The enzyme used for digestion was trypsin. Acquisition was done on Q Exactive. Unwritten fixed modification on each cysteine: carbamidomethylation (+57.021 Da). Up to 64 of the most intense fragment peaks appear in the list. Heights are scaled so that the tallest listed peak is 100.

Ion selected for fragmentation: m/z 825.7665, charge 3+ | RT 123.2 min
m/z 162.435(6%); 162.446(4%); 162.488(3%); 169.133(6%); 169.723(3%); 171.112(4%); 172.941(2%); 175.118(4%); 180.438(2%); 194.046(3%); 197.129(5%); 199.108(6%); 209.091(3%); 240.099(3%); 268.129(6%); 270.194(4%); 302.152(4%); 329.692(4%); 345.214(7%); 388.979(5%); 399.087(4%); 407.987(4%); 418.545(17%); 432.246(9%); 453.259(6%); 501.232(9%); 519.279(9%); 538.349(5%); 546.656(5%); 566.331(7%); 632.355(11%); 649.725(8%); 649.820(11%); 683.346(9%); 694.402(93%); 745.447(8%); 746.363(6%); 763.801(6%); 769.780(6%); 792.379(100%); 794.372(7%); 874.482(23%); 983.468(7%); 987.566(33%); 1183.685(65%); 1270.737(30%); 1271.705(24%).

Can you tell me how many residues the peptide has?
It has 22 residues.

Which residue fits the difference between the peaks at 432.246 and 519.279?
Difference 87.033, in line with serine (S) (residue mass 87.032).

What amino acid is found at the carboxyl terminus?
Lysine [K].

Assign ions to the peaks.
345.21 → y3 +PTK
432.25 → y4 +S
519.28 → y5 +S
632.36 → y6 +I
745.45 → y7 +I
874.48 → y8 +E
987.57 → y9 +L
1183.69 → y11 +PV
1270.74 → y12 +S
270.19 → b2 +RL
792.38 → b6
453.26 → b4-98
566.33 → b5-98
694.40 → b6-98
169.13 → int(PV-28)
171.11 → int(PT-28)
197.13 → int(PV)
199.11 → int(PT)
501.23 → int(PTSQS)

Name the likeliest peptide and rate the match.
RLS[+79.9663]NLQPTSQSPVLEIISSPTK
Match confidence: high, 99%
Close rivals: none close